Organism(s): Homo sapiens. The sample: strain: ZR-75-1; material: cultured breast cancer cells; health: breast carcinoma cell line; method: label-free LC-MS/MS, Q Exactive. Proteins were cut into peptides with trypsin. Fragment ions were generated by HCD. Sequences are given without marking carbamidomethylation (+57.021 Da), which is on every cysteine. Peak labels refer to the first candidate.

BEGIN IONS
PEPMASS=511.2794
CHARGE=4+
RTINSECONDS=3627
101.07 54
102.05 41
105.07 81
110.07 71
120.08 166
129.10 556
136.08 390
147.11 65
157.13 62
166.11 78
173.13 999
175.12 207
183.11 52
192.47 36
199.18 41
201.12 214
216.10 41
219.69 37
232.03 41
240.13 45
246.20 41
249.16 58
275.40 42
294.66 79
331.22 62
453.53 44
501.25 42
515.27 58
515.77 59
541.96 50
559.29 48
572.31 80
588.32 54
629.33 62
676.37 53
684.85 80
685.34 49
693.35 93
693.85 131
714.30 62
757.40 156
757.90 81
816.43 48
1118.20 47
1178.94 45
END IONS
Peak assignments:
- y1, 175.12
- y2, 331.22
- y2++, 166.11
- y4, 588.32
- y4++, 294.66
- y6, 816.43
- y8++, 515.27
- y11++, 693.35
- y12++, 757.40
- b2, 201.12
- y5-H2O, 685.34
- y11-NH3++, 684.85
- b2-H2O, 183.11
- a2, 173.13
- internal SQ, 216.10
- Q immonium, 101.07
- E immonium, 102.05
- y8++ iso1, 515.77
- y11++ iso1, 693.85
Leading candidate: SLLSQKENINVLDQERR [0.99]
Modifications: none
Formula: C85H148N28O30
Calculated monoisotopic mass: 2041.0916 Da
Cleavages seen: 8 of 16
Protein's organism: Homo sapiens
Residues whose order the peaks leave open: S1-L2, L3-Q5, E7-I9, N10-V11, L12-D13, Q14-E15